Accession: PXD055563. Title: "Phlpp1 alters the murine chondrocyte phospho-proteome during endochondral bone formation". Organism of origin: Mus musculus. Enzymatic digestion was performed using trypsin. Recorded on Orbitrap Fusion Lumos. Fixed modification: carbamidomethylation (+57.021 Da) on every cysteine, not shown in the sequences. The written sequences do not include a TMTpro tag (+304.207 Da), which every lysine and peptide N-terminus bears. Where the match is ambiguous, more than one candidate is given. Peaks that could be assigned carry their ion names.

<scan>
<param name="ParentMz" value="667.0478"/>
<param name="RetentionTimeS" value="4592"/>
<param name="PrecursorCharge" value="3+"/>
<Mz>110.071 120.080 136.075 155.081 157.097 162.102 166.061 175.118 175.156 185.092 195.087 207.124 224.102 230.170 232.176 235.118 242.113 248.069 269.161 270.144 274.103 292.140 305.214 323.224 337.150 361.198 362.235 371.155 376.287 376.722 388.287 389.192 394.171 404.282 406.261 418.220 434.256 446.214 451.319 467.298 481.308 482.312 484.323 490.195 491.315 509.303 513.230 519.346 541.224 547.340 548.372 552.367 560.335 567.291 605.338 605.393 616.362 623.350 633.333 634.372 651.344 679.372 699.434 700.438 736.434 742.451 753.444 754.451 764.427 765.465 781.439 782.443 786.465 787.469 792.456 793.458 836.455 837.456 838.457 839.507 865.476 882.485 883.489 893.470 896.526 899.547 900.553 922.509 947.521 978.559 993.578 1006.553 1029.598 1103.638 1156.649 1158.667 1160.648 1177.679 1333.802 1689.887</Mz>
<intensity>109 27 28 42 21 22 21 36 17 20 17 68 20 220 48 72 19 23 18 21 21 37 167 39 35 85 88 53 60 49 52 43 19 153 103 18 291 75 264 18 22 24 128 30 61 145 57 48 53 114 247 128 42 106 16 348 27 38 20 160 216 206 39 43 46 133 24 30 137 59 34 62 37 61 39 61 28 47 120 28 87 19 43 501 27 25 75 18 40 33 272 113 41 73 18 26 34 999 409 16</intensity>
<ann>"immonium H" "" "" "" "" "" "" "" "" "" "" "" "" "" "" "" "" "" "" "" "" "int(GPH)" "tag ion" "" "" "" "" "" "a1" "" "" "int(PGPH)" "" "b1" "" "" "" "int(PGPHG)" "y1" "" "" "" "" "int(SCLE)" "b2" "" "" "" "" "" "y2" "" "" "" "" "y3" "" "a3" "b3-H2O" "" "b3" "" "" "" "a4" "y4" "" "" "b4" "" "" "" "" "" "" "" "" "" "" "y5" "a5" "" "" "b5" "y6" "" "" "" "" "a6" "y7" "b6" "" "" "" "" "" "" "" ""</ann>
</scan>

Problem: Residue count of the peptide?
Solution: The peptide is 13 residues long.

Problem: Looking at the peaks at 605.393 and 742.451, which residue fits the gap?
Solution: The spacing comes out at 137.058. That corresponds to histidine (H), residue mass 137.059.

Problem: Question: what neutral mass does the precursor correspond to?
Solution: It is 1998.122 Da, since (m/z − 1.00728) × 3 gives that value.

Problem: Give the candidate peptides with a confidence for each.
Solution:
1. VSCLEIPGPHGPK: high, 99%

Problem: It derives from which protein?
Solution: Collagen alpha-2(VI) chain (Col6a2, Q02788), residues 264 to 276.

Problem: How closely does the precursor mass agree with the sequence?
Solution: Computed m/z 667.0479, giving -0.1 ppm error.

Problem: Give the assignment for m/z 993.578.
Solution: Ion y7 is the peak at m/z 993.578: the last 7 residues (PGPHGPK), charge 1+.